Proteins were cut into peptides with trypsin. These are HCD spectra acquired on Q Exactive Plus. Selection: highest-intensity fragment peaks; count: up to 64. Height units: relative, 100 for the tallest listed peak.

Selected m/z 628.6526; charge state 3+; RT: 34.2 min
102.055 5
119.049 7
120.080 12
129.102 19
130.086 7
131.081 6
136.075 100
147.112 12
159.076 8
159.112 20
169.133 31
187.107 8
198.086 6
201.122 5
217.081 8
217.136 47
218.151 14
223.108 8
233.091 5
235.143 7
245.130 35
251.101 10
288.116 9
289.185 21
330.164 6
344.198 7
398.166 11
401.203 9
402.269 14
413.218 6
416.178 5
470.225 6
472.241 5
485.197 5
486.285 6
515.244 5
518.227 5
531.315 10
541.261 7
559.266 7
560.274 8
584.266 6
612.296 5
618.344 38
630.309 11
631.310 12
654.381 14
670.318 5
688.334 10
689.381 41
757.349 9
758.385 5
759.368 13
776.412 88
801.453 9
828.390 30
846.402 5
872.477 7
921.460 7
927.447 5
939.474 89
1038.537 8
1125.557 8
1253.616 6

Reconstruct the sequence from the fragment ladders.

The precursor sits at m/z 628.6526 with charge 3+, so the neutral mass is 1882.936 Da.

y ions read from the C-terminal end; the starting point is water plus a proton (19.018):
y1 147.112: +128.094 = K
y2 218.151: +71.039 = A
y3 289.185: +71.034 = A
y4 402.269: +113.084 = L/I
y5 531.315: +129.046 = E
y6 618.344: +87.029 = S
y7 689.381: +71.037 = A
y8 776.412: +87.031 = S
y9 939.474: +163.062 = Y
y10 1038.537: +99.063 = V
Subtracting the last y ion from MH+: 845.41 = a gap (residues unknown)

Reading the b ions from the N-terminus, with a proton (1.007) as the start:
b2 245.130: +244.123 = a gap, perhaps F + P, or L/I + M
b3 344.198: +99.068 = V
b5 560.274: +216.076 = a gap, perhaps C + L/I, or D + T, or E + S
b6 631.310: +71.036 = A
b7 688.334: +57.024 = G
b8 759.368: +71.034 = A
b9 846.402: +87.034 = S

From these steps alone: [244.123 Da]V[216.076 Da]AGASVYSASELAAK. Read L as L or I.

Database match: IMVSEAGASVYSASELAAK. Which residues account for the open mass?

IM weighs 244.125, for the gap of 244.123.
SE weighs 216.075, for the gap of 216.076.
Whole peptide: calculated 1882.935 Da, measured 1882.936.

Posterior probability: 99%
Peak labels: 102.06: Imm-E, 129.10: y1-H2O, 130.09: y1-NH3, 131.08: int(AS-CO), 136.08: Imm-Y, 147.11: y1, 159.08: int(AS), 159.11: int(VS-CO), 187.11: int(VS), 201.12: y2-NH3, 217.08: int(SE), 217.14: a2, 218.15: y2, 223.11: int(YS-CO), 233.09: int(YS-H2O), 245.13: b2, 251.10: int(YS), 288.12: int(SEA), 289.19: y3, 330.16: int(SEL), 344.20: b3, 401.20: int(ASEL), 402.27: y4, 413.22: b4-H2O, 531.32: y5, 560.27: b5, 618.34: y6, 631.31: b6, 670.32: b7-H2O, 688.33: b7, 689.38: y7, 759.37: b8, 776.41: y8, 828.39: b9-H2O, 846.40: b9, 921.46: y9-H2O, 927.45: b10-H2O, 939.47: y9, 1038.54: y10